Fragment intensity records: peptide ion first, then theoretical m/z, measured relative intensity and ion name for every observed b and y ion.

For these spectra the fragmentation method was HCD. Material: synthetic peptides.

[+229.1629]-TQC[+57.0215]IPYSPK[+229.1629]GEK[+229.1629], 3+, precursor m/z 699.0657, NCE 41
331.22 24 b1
376.28 27 y1
459.28 40 b2
505.32 6 y2
508.83 35 y5(2+)
552.34 17 y6(2+)
562.34 31 y3
619.31 100 b3
633.88 5 y7(2+)
682.40 38 y8(2+)
732.39 52 b4
738.94 4 y9(2+)
767.43 3 b9(2+)
818.96 2 y10(2+)
829.44 5 b5
882.99 2 y11(2+)
919.60 5 y4
992.51 10 b6
1016.65 26 y5
1079.54 9 b7
1103.68 10 y6
1266.75 4 y7
1363.80 23 y8

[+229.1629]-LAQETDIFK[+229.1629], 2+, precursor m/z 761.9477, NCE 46
343.25 100 b1
376.28 41 y1
414.29 61 b2
523.34 33 y2
542.35 34 b3
636.43 19 y3
671.39 19 b4
751.46 3 y4
772.44 6 b5
852.50 2 y5
887.47 44 b6
1000.55 1 b7

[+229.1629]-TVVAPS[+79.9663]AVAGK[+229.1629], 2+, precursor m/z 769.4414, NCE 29
331.22 30 b1
376.28 40 y1
430.29 46 b2
433.30 27 y2
504.33 26 y3
529.35 74 b3
600.39 100 b4
603.40 9 y4
674.44 21 y5
938.49 10 y7
1009.53 7 y8
1108.60 4 y9

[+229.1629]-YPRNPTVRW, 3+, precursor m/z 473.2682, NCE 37
205.10 7 y1
323.70 56 b3(2+)
329.69 10 y5(2+)
361.20 6 y2
380.72 38 b4(2+)
393.23 100 b1
429.25 3 b5(2+)
460.27 16 y3
479.77 45 b6(2+)
490.29 4 b2
513.29 21 y8(2+)
529.30 28 b7(2+)
561.31 28 y4
646.39 11 b3
658.37 72 y5
760.43 2 b4
772.41 27 y6
958.53 3 b6
1057.60 2 b7

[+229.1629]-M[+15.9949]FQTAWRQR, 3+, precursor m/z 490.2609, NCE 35
175.12 100 y1
303.18 38 y2
323.18 12 y4(2+)
358.70 50 y5(2+)
377.21 38 b1
473.25 12 y7(2+)
524.27 25 b2
546.79 75 y8(2+)
645.36 25 y4
716.40 12 y5

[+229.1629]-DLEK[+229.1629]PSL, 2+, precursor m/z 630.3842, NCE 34
316.19 11 y3
345.20 59 b1
458.28 16 b2
472.79 100 b4(2+)
521.32 12 b5(2+)
564.84 31 b6(2+)
587.32 51 b3
673.44 33 y4
802.49 13 y5
915.57 26 y6
944.58 8 b4

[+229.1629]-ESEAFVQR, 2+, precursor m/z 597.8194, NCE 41
175.12 87 y1
303.18 11 y2
359.21 25 b1
375.20 2 y6(2+)
402.25 7 y3
446.24 12 b2
549.31 6 y4
575.29 53 b3
620.35 25 y5
646.32 100 b4
749.39 5 y6
793.39 65 b5
836.43 21 y7
892.46 12 b6

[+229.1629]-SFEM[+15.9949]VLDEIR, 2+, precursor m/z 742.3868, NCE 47
175.12 93 y1
288.20 100 y2
317.20 49 b1
417.25 64 y3
464.27 33 b2
532.27 8 y4
593.31 73 b3
645.36 6 y5
740.35 9 b4
744.43 8 y6
839.42 2 b5

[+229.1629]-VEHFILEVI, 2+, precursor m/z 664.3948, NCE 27
132.10 1 y1
231.17 4 y2
360.21 1 y3
371.71 12 b4(2+)
428.25 18 b5(2+)
473.30 1 y4
484.79 19 b6(2+)
549.31 100 b7(2+)
595.34 3 b3
598.85 29 b8(2+)
742.41 4 b4
855.49 8 b5
968.58 3 b6
1097.62 3 b7